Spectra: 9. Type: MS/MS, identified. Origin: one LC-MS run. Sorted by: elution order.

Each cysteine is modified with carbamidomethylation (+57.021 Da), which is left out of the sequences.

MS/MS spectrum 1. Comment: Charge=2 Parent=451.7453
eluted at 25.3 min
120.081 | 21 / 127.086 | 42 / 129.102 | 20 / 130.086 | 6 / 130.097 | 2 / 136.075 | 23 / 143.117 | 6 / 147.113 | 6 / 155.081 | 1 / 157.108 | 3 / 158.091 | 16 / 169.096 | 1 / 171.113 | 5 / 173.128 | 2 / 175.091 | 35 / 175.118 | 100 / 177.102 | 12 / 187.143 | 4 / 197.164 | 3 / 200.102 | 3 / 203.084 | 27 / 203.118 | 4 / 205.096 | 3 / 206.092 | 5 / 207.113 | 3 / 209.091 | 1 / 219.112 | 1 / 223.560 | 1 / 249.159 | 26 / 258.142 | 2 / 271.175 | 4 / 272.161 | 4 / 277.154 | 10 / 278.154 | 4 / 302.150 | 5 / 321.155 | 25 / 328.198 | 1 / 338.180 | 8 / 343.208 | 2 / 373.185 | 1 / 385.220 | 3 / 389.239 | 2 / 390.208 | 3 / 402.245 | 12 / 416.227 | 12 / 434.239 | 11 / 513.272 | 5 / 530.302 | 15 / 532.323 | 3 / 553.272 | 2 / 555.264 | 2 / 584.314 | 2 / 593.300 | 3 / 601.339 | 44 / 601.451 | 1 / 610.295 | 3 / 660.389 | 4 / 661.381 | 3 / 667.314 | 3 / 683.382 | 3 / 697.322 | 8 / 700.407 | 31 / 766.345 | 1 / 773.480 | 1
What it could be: {"AMVAQGGLR": 0.99}
Chemical formula: C37H67N13O11S
Theoretical neutral mass: 901.4804 Da
Matched intensity: 53%
Species: Mus musculus
Stretches of unproven order: G6-L8
Annotation:
int. VA-CO 143.12
y1-H2O 157.11
y1-NH3 158.09
int. VA 171.11
a2 175.09
y1 175.12
int. AQ 200.10
b2 203.08
y2-NH3 271.18
b3 302.15
y3-NH3 328.20
b4 373.19
y4-NH3 385.22
y4 402.25
y8++ 416.23
y5-NH3 513.27
y5 530.30
y6-NH3 584.31
y6 601.34
y7-NH3 683.38
y7 700.41

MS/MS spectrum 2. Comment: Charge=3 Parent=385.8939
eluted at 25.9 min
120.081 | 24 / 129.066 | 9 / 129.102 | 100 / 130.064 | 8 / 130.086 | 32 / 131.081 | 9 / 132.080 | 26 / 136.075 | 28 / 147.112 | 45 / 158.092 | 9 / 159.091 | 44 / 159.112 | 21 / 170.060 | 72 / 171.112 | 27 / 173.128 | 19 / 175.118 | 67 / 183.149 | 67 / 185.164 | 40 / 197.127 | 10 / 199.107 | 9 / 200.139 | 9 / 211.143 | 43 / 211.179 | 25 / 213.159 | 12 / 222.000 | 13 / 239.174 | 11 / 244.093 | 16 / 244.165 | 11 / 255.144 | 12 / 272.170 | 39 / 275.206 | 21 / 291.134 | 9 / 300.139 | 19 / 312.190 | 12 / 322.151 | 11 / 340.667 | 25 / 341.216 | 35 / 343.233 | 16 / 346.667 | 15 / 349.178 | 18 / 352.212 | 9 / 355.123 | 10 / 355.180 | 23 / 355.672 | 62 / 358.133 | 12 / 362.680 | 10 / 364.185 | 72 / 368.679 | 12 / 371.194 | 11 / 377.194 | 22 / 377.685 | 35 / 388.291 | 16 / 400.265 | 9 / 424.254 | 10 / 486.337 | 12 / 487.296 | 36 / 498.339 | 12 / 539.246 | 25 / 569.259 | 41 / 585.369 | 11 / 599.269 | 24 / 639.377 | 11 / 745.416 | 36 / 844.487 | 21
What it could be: {"TPLVNENLKK": 0.90}
Chemical formula: C51H90N14O16
Theoretical neutral mass: 1154.6659 Da
Matched intensity: 21%
Stretches of unproven order: N5-N7
Annotation:
y1-H2O 129.10
y1-NH3 130.09
y1 147.11
a2 171.11
b2 199.11
y2 275.21
b3 312.19
y9+++ 352.21
y3 388.29
y6 745.42
y7 844.49

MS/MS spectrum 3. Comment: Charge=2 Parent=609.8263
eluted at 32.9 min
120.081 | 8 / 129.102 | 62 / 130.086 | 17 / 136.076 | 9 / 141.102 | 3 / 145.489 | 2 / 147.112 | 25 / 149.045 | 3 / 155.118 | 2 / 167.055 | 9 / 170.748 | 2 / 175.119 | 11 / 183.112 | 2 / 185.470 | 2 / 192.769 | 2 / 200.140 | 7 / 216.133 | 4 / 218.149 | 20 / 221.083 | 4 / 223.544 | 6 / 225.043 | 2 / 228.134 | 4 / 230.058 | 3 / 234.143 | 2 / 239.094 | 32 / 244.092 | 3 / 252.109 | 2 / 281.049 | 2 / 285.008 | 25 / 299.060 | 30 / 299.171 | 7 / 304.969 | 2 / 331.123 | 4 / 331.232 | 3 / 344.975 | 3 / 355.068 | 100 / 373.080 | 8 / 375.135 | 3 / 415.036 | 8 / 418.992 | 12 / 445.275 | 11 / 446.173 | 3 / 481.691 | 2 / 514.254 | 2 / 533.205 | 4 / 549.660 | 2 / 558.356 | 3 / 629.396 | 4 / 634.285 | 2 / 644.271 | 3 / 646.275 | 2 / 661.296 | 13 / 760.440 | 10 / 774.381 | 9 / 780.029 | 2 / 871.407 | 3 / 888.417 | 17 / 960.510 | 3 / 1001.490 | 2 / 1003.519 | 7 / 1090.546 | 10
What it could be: {"KSNEMAINLAK": 0.99}
Chemical formula: C51H91N15O17S
Theoretical neutral mass: 1217.6438 Da
Matched intensity: 41%
Species: Mus musculus
Stretches of unproven order: N3-E4
Annotation:
y1-H2O 129.10
y1-NH3 130.09
y1 147.11
y2-H2O 200.14
b2 216.13
y2 218.15
int. AIN 299.17
int. SNE 331.12
y3 331.23
y4 445.28
y5 558.36
y6 629.40
b6-NH3 644.27
b6 661.30
y7 760.44
b7 774.38
b8 888.42
y9 1003.52
y10 1090.55

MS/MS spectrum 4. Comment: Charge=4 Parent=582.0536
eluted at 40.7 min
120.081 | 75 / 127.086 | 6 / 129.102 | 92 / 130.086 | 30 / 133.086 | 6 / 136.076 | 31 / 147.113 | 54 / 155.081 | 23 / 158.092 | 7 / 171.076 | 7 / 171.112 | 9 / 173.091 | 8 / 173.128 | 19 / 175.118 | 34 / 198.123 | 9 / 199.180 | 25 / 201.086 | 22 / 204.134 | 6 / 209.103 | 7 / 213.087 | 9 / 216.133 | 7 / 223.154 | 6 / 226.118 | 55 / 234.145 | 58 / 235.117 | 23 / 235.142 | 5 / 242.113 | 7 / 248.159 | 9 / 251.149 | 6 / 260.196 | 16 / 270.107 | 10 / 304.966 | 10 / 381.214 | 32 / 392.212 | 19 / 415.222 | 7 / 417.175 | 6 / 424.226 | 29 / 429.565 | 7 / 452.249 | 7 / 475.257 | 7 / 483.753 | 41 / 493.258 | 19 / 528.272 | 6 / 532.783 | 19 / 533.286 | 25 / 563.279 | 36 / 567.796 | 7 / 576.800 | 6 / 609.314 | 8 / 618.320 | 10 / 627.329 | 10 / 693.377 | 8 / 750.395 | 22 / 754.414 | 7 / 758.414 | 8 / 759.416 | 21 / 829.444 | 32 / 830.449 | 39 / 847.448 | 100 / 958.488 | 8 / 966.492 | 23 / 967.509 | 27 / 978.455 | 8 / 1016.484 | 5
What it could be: {"DKRPLSGPDVSTPQPGSLTSGTK": 0.99}
Chemical formula: C98H165N29O36
Theoretical neutral mass: 2324.1972 Da
Matched intensity: 56%
Species: Mus musculus
Stretches of unproven order: D1-G7, P8-D9, P13-Q14, S17-L18, S20-G21
Annotation:
int. GP-CO 127.09
y1-H2O 129.10
y1-NH3 130.09
y1 147.11
int. GP 155.08
int. PD 213.09
a2 216.13
b2-H2O 226.12
int. SGP 242.11
y2 248.16
int. GPD 270.11
y4 392.21
y9-H2O++ 415.22
y9++ 424.23
int. PLSGP 452.25
y5-H2O 475.26
b9++ 483.75
y5 493.26
y11-NH3++ 528.27
b10++ 533.29
b11-H2O++ 567.80
b11++ 576.80
b12-H2O++ 618.32
b12++ 627.33
y7 693.38
y8 750.40
b7 754.41
y9-H2O 829.44
y9 847.45
y10-NH3 958.49
b9 966.49
b19++ 967.51

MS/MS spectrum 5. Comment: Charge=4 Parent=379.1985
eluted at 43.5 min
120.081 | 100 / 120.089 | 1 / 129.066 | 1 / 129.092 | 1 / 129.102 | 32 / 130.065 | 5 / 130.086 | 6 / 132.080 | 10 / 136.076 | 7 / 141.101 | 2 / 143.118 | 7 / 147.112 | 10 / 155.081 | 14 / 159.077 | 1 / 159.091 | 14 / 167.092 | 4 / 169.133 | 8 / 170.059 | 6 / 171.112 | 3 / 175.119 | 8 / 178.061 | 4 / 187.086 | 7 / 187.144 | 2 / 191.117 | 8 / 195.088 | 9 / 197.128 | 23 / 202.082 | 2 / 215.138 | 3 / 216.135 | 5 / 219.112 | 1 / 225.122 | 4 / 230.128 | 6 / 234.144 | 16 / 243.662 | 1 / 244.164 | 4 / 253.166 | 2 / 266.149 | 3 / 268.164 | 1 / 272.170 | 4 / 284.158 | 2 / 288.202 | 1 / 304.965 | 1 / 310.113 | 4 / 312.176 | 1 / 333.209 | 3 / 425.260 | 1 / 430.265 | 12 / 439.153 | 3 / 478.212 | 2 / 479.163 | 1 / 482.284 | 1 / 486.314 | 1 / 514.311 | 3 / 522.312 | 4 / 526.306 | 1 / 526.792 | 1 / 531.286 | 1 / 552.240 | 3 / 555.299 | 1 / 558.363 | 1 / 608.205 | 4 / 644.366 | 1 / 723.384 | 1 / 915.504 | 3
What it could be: {"FAWGHDELKPVSK": 0.99}
Chemical formula: C71H104N18O19
Theoretical neutral mass: 1512.7725 Da
Matched intensity: 67%
Species: Mus musculus
Stretches of unproven order: F1-A2, D6-L8
Annotation:
imm. F 120.08
y1-H2O 129.10
y1-NH3 130.09
y1 147.11
imm. W 159.09
int. GH-CO 167.09
int. PV-CO 169.13
a2 191.12
int. GH 195.09
int. PV 197.13
y2-H2O 216.14
b2 219.11
y2 234.14
int. PVS-H2O 266.15
int. PVS 284.16
int. GHD 310.11
y3 333.21
y4 430.27
int. GHDE 439.15
y9++ 526.79
y10++ 555.30
y5 558.36
y8 915.50

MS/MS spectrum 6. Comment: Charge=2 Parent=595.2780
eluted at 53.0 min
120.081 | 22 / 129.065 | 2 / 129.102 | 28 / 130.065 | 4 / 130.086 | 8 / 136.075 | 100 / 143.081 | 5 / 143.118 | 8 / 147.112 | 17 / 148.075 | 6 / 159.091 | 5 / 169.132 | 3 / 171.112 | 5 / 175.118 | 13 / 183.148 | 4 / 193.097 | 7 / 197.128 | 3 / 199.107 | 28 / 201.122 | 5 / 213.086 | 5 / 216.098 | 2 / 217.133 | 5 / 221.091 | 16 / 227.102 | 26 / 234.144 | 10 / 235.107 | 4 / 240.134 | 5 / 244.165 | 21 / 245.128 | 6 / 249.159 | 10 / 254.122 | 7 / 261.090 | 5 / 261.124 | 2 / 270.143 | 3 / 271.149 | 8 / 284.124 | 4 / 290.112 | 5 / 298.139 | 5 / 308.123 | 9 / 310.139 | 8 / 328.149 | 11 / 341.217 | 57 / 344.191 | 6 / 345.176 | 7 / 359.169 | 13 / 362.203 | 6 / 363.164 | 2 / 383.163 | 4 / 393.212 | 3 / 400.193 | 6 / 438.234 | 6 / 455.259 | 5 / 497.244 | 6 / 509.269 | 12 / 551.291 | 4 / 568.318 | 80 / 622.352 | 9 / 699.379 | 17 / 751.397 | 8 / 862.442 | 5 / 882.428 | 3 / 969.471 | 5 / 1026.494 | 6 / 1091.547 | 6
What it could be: {"YGSMEIFQSK": 0.99}
Chemical formula: C53H80N12O17S
Theoretical neutral mass: 1188.5485 Da
Matched intensity: 39%
Species: Mus musculus
Stretches of unproven order: none
Annotation:
imm. F 120.08
y1-H2O 129.10
y1-NH3 130.09
imm. Y 136.08
y1 147.11
a2 193.10
b2 221.09
y2 234.14
b3-H2O 290.11
b3 308.12
y3-H2O 344.19
y3-NH3 345.18
y3 362.20
int. FQS 363.16
y4 509.27
y5 622.35
y6 751.40
y7 882.43
y8 969.47
y9 1026.49

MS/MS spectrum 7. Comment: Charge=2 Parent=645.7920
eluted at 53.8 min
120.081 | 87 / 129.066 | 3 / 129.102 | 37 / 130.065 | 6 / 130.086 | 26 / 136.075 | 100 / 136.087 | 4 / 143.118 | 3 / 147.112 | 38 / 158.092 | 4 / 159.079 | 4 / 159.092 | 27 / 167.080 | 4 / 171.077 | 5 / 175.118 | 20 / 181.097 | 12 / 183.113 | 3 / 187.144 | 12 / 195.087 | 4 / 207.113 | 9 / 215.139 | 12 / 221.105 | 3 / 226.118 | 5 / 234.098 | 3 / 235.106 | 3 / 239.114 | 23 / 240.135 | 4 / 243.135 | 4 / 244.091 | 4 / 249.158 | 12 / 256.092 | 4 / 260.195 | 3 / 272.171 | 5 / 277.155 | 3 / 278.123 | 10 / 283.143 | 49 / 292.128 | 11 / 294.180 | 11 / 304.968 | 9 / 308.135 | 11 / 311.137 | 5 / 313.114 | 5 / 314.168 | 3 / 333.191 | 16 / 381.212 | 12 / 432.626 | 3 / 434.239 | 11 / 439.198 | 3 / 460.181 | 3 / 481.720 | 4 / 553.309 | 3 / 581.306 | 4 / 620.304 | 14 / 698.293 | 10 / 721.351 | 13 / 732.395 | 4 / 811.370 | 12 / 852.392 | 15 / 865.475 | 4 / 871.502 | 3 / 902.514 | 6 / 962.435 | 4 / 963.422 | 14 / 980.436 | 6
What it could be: {"FYQMTGETWK": 0.99}
Chemical formula: C60H83N13O17S
Theoretical neutral mass: 1289.5751 Da
Matched intensity: 61%
Species: Mus musculus
Stretches of unproven order: F1-Y2, G6-E7
Annotation:
imm. F 120.08
y1-H2O 129.10
y1-NH3 130.09
imm. Y 136.08
y1 147.11
imm. W 159.09
a2 283.14
int. YQ 292.13
b2 311.14
y2 333.19
y3 434.24
b3 439.20
y8-H2O++ 481.72
y5 620.30
y6 721.35
y7 852.39
y8-H2O 962.44
y8-NH3 963.42

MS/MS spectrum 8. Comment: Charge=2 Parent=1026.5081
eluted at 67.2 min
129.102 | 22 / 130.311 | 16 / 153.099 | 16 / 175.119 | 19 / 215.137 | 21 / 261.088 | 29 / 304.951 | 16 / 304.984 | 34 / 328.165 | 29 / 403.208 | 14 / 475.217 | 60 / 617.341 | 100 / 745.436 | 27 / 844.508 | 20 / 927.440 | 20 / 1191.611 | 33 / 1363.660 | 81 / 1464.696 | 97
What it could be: {"LTMELTGDSMEVKPIMTR": 0.99}
Chemical formula: C86H150N22O29S3
Theoretical neutral mass: 2051.0101 Da
Matched intensity: 79%
Species: Mus musculus
Stretches of unproven order: L1-T2, M3-E4, G7-D8, S9-E11, P14-T17
Annotation:
y1 175.12
b2 215.14
int. ME 261.09
b3-H2O 328.17
b4 475.22
y5 617.34
y6 745.44
y7 844.51
y10 1191.61
y12 1363.66
y13 1464.70

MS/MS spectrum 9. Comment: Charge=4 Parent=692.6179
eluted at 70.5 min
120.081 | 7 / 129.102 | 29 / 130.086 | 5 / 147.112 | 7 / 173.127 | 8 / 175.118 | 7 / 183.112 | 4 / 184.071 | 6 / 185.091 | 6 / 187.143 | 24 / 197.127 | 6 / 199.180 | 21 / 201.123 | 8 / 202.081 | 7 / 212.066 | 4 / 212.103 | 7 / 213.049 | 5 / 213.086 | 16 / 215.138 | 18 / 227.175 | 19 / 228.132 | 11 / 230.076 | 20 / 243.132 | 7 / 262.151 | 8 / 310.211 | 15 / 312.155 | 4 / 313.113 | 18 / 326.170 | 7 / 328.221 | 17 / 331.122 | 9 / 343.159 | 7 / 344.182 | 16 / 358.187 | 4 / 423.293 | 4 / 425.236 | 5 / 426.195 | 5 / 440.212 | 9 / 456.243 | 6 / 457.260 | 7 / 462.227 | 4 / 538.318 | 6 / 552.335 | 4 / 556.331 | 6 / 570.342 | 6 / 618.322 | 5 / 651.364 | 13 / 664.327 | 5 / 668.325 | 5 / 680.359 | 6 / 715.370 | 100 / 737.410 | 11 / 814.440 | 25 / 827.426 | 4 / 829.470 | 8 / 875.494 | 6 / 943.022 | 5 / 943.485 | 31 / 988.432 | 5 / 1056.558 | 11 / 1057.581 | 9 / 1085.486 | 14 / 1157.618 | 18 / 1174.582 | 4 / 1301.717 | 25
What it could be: {"NDTLNPDINIDLKPTAVLRPYQEK": 0.90}
Chemical formula: C122H199N33O40
Theoretical neutral mass: 2766.4552 Da
Matched intensity: 29%
Species: Mus musculus
Stretches of unproven order: N1-D2, L4-N5, P6-I8, N9-I10, D11-K13, P14-R19, P20-E23
Annotation:
y1-H2O 129.10
y1-NH3 130.09
y1 147.11
a2 202.08
b2-H2O 212.07
b2-NH3 213.05
b2 230.08
b3-H2O 313.11
int. PDI 326.17
b3 331.12
int. DIN 343.16
b4-H2O 426.20
int. LNPD 440.21
int. DINI 456.24
y11++ 651.36
y5 664.33
int. PDINID 668.33
y19+++ 737.41
y14++ 829.47
y16++ 943.02
y11 1301.72

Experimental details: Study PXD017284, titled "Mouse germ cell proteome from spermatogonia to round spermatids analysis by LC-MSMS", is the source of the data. Sample origin: Mus musculus. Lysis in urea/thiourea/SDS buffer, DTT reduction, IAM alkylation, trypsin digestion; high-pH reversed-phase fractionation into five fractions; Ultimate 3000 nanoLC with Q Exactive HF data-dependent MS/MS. Conditions of this sample: material: male germ cells; fraction: fraction 3. Proteins were cut into peptides with trypsin. The instrument in this experiment was Q Exactive HF; ions were fragmented by HCD.